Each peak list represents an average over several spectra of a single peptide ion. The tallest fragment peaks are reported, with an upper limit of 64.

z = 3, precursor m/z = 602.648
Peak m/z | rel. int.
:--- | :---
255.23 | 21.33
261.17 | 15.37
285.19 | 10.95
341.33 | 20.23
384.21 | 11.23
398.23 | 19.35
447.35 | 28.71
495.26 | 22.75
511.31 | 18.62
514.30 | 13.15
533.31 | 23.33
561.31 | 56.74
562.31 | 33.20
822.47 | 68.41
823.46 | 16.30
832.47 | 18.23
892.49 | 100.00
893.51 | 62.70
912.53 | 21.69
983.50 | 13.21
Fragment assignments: 447.35 (y5+ or y9++) | 495.26 (b5-H2O+) | 822.47 (y8+) | 823.46 (y8+ isotope)
Candidate: EAAIQVSN[Deamidated]VAIFN[Deamidated]AATGK
Probability: 60%

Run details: Sample organism: Escherichia coli. Precursor fragmentation: HCD. Expect fragment mass errors of up to 0.5 m/z.